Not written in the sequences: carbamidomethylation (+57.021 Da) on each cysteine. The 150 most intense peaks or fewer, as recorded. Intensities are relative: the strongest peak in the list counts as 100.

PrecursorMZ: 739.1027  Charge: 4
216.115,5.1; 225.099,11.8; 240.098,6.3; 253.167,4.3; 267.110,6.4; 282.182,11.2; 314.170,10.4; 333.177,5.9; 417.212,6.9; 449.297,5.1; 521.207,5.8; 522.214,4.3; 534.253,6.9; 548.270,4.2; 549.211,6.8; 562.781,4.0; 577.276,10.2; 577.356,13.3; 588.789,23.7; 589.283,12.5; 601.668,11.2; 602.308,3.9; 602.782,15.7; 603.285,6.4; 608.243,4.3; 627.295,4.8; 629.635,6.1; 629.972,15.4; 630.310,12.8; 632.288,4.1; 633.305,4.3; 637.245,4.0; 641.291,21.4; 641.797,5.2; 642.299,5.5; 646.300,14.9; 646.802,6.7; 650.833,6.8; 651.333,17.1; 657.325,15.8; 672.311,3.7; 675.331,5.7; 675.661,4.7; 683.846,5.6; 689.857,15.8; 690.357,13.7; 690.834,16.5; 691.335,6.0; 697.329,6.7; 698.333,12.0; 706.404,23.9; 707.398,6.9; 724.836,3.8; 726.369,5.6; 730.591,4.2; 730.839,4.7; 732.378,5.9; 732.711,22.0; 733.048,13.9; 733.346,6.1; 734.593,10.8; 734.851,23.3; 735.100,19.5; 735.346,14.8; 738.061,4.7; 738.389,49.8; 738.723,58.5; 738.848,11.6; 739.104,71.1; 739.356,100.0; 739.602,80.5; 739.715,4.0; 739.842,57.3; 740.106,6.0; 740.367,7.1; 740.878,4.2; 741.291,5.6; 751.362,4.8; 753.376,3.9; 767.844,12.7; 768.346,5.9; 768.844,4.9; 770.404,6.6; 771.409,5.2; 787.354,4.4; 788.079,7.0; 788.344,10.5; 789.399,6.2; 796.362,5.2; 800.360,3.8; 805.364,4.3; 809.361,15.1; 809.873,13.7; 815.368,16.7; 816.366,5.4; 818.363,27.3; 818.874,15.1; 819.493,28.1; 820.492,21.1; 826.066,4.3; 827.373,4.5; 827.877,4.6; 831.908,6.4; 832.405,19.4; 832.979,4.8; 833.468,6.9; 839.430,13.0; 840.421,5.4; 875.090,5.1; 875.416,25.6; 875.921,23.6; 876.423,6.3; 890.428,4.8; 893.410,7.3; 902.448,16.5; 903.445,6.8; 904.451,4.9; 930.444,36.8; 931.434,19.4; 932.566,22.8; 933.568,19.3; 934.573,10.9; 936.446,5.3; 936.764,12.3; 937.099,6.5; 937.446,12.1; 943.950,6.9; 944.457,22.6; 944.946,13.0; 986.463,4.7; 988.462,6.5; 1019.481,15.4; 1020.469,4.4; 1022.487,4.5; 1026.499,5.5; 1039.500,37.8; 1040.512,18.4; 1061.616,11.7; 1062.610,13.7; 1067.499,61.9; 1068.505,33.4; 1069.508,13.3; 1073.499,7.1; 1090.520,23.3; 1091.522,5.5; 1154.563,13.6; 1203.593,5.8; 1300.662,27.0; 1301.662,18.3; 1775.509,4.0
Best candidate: IREEELCHHSSSSTPLAADRESQGEK - 0.99
Chemical formula: C119H193N39O47S
Precursor mass error: +6.3 ppm
Matched intensity: 47%
From protein: Nuclear envelope pore membrane protein POM 121 (POM121, Q96HA1)
Measured neutral mass: 2952.382 Da
Residues whose order the peaks leave open: I1-E5, S11-T14, A18-D19, R20-E21, S22-Q23, E25-K26
Peak labels:
mz,ion
333.177,y3
548.270,y5
417.212,y7++
1019.481,y9
1090.520,y10
1203.593,y11
602.308,y11++
1300.662,y12
650.833,y12++
831.908,y16++
875.416,y17++
943.950,y18++
629.635,y18+++
675.331,y19+++
657.325,b5
770.404,b6
930.444,b7
1067.499,b8
534.253,b8++
602.782,b9++
646.300,b10++
827.373,b14++
893.410,b24+++
1073.499,y10-NH3
253.167,b2-NH3
753.376,b6-NH3
767.844,b13-H2O++
818.363,b14-H2O++
902.448,a7
1039.500,a8
734.593,prec-H2O++++
734.851,prec-NH3++++
739.104,prec++++
282.182,int. PLA
603.285,b9++ isotope
646.802,b10++ isotope
675.661,y19+++ isotope
735.100,prec-NH3++++ isotope
735.346,prec-NH3++++ 2nd isotope
739.356,prec++++ isotope
739.602,prec++++ 2nd isotope
768.346,b13-H2O++ isotope
768.844,b13-H2O++ 2nd isotope
771.409,b6 isotope
827.877,b14++ isotope
875.921,y17++ isotope
876.423,y17++ 2nd isotope
903.445,a7 isotope
904.451,a7 2nd isotope
1040.512,a8 isotope
1068.505,b8 isotope
1069.508,b8 2nd isotope
1091.522,y10 isotope
1301.662,y12 isotope

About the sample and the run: Species: Homo sapiens. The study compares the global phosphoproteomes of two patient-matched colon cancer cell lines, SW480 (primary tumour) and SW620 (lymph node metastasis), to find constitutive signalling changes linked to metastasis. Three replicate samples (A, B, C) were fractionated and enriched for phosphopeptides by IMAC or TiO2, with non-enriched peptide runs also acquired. The protease here was trypsin. MS2 fragmentation method: HCD.